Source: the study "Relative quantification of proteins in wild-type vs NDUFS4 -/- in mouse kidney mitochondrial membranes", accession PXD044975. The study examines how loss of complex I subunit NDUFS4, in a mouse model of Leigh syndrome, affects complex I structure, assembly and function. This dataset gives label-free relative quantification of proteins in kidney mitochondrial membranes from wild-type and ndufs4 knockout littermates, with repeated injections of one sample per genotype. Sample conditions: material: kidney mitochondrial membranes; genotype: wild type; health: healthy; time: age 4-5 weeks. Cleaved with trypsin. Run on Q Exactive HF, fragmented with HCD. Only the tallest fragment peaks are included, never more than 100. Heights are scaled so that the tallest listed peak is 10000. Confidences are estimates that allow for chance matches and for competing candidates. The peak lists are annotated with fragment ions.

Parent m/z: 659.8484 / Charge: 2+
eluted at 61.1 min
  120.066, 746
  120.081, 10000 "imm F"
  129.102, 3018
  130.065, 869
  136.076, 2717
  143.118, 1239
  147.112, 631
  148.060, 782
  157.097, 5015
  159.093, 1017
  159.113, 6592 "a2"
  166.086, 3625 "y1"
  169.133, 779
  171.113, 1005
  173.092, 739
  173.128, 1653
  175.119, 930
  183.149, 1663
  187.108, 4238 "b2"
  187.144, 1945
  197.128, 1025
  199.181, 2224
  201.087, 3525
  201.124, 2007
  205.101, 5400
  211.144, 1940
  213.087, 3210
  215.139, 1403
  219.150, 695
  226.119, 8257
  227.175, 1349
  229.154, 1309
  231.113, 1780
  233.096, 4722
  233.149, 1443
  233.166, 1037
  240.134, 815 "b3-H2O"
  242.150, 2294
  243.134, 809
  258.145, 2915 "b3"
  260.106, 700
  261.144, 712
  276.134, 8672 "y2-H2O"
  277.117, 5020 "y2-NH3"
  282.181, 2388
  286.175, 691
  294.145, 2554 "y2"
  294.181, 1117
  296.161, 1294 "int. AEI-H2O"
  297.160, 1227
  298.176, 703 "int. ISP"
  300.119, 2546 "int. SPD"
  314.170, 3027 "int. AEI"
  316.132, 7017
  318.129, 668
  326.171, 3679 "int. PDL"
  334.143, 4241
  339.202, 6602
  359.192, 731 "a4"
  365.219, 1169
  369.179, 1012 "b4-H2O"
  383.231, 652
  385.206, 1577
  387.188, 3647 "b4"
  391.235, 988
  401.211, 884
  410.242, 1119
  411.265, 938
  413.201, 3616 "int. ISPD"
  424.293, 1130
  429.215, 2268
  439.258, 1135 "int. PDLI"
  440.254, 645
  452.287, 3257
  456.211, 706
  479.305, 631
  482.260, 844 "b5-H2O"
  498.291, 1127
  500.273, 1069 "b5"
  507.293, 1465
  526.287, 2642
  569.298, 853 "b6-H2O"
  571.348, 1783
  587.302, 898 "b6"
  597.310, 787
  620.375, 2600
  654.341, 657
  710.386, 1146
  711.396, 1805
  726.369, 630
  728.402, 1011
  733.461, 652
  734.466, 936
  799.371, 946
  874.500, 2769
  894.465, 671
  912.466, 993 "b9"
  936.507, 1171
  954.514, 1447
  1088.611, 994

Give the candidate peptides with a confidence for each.
SVAEISPDLIQF, very high